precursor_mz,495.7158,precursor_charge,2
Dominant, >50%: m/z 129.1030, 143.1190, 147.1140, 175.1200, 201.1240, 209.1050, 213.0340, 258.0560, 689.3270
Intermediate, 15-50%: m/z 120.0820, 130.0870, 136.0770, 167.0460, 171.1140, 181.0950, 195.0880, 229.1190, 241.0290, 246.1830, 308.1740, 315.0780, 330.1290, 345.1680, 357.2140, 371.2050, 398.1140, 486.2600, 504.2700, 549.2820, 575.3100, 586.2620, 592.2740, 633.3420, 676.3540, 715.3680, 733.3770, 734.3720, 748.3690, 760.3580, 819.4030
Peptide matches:
* C[+57.0215]N[-17.0265]GTAEEVK (probable, 90%)
Mods: carbamidomethylation on C1 and ammonia loss on N2
Formula: C39H63N11O17S
Explained intensity: 41%
Backbone bonds with an ion: 6 of 8
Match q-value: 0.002
Source protein: Triosephosphate isomerase, cytosolic (CTIMC, P48491)
Protein positions: 13-21
Organism: Arabidopsis thaliana
Order not shown by the fragments: C1-N2
Matched peaks: y1 (147.1140), y2 (246.1830), y4 (504.2700), y5 (575.3100), y6 (676.3540), y7 (733.3770), b2 (258.0560), b3 (315.0780), y1-H2O (129.1030), y1-NH3 (130.0870), y3-H2O (357.2140), y4-H2O (486.2600), y7-H2O (715.3680), b2-NH3 (241.0290), b4-H2O (398.1140), int AEE (330.1290)

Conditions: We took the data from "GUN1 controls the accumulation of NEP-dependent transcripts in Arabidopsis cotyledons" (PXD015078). Sample origin: Arabidopsis thaliana. Conditions of this sample: strain: Col-0; genotype: wild type; material: seedlings (cotyledons); treatment: none (no lincomycin); time: 6 days after sowing; extract: soluble protein fraction. The digesting enzyme was trypsin. Acquisition was done on Q Exactive.